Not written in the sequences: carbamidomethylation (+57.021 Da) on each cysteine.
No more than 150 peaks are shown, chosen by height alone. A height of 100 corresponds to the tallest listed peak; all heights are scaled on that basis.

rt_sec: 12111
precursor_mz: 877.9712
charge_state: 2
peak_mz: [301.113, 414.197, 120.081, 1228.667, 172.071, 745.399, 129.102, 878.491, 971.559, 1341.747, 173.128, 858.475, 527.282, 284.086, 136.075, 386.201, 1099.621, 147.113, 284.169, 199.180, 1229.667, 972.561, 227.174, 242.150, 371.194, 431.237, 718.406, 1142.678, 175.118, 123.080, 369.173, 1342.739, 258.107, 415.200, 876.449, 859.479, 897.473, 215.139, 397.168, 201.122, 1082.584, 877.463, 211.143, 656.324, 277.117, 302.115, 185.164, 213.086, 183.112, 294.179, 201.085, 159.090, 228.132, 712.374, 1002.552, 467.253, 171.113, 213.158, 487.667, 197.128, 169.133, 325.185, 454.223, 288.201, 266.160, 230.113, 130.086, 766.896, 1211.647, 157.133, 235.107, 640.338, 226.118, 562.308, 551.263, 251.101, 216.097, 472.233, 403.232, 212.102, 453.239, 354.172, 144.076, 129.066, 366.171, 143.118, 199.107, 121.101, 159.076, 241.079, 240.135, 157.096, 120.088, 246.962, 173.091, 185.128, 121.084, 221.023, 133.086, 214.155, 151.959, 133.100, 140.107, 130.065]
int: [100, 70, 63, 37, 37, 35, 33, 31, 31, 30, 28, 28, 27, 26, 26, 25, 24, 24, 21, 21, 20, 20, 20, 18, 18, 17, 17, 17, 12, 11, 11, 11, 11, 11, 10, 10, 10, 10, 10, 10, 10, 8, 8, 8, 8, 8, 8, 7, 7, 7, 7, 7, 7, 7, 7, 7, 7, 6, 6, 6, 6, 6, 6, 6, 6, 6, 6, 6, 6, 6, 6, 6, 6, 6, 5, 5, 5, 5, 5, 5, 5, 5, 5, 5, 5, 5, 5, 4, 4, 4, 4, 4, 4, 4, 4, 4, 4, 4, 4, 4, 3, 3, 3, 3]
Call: [+43.0058]-QEIIEQLLSNIFHK [almost certain, 99%]
Modifications: carbamylation on the N-terminus; Calculated monoisotopic mass: 1753.9363 Da; Intensity explained: 68%; Protein match: Serine/threonine-protein phosphatase 6 regulatory subunit 3 (PPP6R3, Q5H9R7); Protein positions: 245-258; Taxon: Homo sapiens
Fragment annotation: 120.08 Imm-F, 121.08 Imm-F M+1, 129.10 y(1)-H2O, 130.09 y(1)-NH3, 144.08 a(1), 147.11 y(1), 172.07 b(1), 173.13 int(LS-CO), 183.11 int(LS-H2O), 199.18 int(II-CO), 201.12 int(LS), 214.16 int(QL-CO), 227.17 int(II), 228.13 int(NI), 230.11 int(EQ-CO), 242.15 int(QL), 258.11 int(EQ), 266.16 y(2)-H2O, 284.09 b(2)-NH3, 284.17 y(2), 301.11 b(2), 302.12 b(2) M+1, 371.19 int(IEQ), 386.20 a(3), 397.17 b(3)-NH3, 414.20 b(3), 415.20 b(3) M+1, 431.24 y(3), 527.28 b(4), 656.32 b(5), 745.40 y(6), 858.48 y(7), 859.48 y(7) M+1, 897.47 b(7), 971.56 y(8), 972.56 y(8) M+1, 1082.58 y(9)-NH3, 1099.62 y(9), 1228.67 y(10), 1229.67 y(10) M+1, 1341.75 y(11), 1342.74 y(11) M+1

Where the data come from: Taxonomy: Homo sapiens. Conditions of this sample: run type: fraction series; strain: HEK293; material: cells; dose: 1 mg peptide; fraction: 03. For digestion, trypsin was used. Fragmented using HCD.